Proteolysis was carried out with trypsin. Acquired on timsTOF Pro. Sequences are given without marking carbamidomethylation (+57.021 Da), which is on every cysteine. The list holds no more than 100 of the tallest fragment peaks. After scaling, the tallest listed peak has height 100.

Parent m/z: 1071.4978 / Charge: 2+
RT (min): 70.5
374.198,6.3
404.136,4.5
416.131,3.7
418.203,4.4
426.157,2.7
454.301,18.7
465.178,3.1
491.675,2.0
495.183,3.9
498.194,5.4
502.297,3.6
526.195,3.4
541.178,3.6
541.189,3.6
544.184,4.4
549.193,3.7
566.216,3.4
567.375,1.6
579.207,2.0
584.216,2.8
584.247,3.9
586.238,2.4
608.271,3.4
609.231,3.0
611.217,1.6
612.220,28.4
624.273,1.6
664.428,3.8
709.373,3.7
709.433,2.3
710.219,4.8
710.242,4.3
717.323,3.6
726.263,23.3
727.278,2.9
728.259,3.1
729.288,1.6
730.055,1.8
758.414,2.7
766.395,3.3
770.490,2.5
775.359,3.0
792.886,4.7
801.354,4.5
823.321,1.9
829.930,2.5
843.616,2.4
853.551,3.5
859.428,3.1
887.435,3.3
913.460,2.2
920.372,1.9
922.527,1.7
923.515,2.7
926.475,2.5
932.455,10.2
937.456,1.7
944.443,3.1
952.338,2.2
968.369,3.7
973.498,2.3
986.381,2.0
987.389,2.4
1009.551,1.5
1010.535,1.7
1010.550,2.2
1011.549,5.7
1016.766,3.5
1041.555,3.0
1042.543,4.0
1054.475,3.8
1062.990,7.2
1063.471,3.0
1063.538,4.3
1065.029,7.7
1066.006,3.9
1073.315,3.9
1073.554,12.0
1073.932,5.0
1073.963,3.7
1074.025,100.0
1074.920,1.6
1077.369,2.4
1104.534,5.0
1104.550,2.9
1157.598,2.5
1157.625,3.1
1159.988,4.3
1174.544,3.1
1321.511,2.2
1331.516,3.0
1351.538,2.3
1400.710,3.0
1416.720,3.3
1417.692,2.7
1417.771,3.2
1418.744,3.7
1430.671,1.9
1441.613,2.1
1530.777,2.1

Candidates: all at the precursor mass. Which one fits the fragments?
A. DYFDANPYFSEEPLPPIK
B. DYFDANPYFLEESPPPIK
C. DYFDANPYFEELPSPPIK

Answer: A
Match counts for b and y ions: 12 for A, 10 for B and 10 for C.

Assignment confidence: 0.99
Explained peaks: [(612.220, "b5"), (726.263, "b6"), (454.301, "y4"), (932.455, "y16(2+)"), (1062.990, "p-17(2+)"), (792.886, "y14-17(2+)"), (664.428, "y6"), (968.369, "b8-18"), (541.189, "b4"), (1416.720, "y12"), (1331.516, "b11-18"), (426.157, "b3"), (987.389, "b8 M+1"), (1530.777, "y13"), (986.381, "b8"), (823.321, "b7"), (922.527, "y8"), (567.375, "y5"), (1009.551, "y9")]